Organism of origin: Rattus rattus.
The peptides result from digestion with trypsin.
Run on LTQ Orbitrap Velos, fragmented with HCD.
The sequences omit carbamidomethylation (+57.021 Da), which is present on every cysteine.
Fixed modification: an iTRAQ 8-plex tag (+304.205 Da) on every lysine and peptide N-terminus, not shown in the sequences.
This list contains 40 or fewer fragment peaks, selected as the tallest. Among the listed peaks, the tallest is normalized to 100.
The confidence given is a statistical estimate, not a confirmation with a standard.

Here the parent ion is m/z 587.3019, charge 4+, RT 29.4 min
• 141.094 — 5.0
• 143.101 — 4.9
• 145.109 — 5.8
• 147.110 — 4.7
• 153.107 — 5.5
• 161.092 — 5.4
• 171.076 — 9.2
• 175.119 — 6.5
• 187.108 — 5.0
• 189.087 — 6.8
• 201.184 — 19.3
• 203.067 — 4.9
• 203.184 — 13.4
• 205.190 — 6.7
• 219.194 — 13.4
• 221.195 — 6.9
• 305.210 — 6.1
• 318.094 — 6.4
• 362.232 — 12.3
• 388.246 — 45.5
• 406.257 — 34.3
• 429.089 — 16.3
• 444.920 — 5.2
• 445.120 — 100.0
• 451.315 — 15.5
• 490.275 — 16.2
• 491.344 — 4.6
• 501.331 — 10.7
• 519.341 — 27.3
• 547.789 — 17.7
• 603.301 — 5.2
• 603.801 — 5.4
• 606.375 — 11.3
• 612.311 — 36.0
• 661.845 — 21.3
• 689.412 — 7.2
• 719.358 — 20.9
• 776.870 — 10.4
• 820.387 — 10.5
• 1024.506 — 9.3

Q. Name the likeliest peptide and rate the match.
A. TLSTSDDVEDRENEK (0.99)

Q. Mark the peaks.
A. y1 451.315, y5^2 490.275, y6^2 547.789, y7^2 612.311, y8^2 661.845, y9^2 719.358, y10^2 776.870, y11^2 820.387, b1 406.257, b2 519.341, b3 606.375, b7 1024.506, y7-H2O^2 603.301, y7-NH3^2 603.801, b2-H2O 501.331, b4-H2O 689.412, a2 491.344, ST-CO internal 161.092, ST-H2O internal 171.076, ST internal 189.087, SD internal 203.067, SDD internal 318.094, intact tag 305.210

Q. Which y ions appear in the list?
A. y1, y5, y6, y7, y8, y9, y10 and y11.

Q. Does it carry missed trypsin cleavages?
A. Yes; the enzyme missed 1, after R11.

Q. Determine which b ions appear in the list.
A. b1, b2, b3 and b7.